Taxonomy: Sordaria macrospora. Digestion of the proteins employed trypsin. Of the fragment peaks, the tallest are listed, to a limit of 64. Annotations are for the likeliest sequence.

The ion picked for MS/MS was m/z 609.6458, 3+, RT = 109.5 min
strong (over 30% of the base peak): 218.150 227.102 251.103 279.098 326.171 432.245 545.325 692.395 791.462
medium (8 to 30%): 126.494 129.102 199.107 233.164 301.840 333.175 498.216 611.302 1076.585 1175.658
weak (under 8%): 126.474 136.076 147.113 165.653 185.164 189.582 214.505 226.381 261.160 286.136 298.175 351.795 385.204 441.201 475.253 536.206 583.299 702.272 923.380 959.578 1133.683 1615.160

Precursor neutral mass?
Mass (neutral) 1825.916 Da, computed as (m/z − 1.00728) × 3.

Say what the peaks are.
y1 = 147.113, y2 = 218.150, y3 = 333.175, y4 = 432.245, y5 = 545.325, y6 = 692.395, y7 = 791.462, y10 = 1076.585, y11 = 1175.658, b2 = 279.098, b8 = 923.380, y1-H2O = 129.102, a2 = 251.103, int PE-CO = 199.107, int PE = 227.102, int FL-CO = 233.164, int FL = 261.160, int N(+0.98)GI = 286.136, int PEV = 326.171, int VN(+0.98)GI = 385.204, int FLVD = 475.253, int PEVN(+0.98)G = 498.216, int PEVN(+0.98)GI = 611.302, immonium Y = 136.076

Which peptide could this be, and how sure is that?
DYFPEVN(+0.98)GIVFLVDAK
Probability: 0.98
Not ruled out: none found

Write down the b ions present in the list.
b2 and b8.

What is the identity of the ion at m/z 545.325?
Identity of m/z 545.325: y5 - the last 5 residues (LVDAK), charge 1+.

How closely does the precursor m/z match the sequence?
The computed m/z is 609.6452; the error is therefore +1.0 ppm.

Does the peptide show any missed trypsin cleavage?
No.